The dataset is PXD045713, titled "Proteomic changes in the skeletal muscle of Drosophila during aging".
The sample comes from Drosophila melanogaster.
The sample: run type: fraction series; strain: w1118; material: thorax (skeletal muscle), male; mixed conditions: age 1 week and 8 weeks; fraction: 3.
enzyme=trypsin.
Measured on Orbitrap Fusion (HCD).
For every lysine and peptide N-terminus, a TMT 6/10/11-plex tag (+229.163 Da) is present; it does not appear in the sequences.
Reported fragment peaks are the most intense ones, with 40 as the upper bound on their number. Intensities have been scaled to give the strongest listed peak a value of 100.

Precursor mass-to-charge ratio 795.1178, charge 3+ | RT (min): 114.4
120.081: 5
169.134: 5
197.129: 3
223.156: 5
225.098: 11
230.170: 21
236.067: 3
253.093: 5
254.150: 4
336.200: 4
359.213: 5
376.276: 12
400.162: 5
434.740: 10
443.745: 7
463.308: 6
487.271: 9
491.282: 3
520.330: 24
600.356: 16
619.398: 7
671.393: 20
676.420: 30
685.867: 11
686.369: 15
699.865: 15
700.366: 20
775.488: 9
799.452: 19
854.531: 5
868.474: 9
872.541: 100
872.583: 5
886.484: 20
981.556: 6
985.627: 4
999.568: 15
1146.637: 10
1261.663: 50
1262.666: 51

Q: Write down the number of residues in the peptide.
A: Peptide length = 18 residues.

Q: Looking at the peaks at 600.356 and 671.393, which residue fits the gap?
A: Gap of 71.037 observed, consistent with residue mass 71.037 for alanine (A).

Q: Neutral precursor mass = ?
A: Applying (m/z − 1.00728) × 3 yields 2382.332 Da.

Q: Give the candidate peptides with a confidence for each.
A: EQLAQSLFDHIPVGVGSK [almost certain, 99%]

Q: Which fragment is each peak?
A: {"872.541": "y7", "1262.666": "b9 iso1", "1261.663": "b9", "676.420": "y5", "520.330": "y3", "230.170": "tag ion", "700.366": "b10(2+) iso1", "671.393": "b4", "886.484": "b6", "799.452": "b5", "600.356": "b3", "999.568": "b7", "699.865": "b10(2+)", "376.276": "y1", "225.098": "internal-DH-28", "1146.637": "b8", "487.271": "b2", "775.488": "y6", "868.474": "b6-18", "619.398": "y4", "463.308": "y2", "981.556": "b7-18", "854.531": "y7-18", "359.213": "b1", "253.093": "internal-DH", "169.134": "internal-PV-28", "223.156": "y2-18(2+)", "120.081": "immonium F", "400.162": "internal-FDH", "254.150": "internal-PVG", "985.627": "y8", "197.129": "internal-PV"}

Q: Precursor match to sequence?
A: +0.1 ppm, based on a calculated m/z of 795.1177.

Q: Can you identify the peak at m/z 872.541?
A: At m/z 872.541 the ion is y7, which denotes the last 7 residues (PVGVGSK), charge 1+.

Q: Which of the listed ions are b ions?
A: b1, b2, b3, b4, b5, b6, b7, b8, b9 and b10.

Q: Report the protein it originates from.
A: RNA-splicing ligase RtcB homolog (RtcB, Q9VIW7), residues 142 to 159.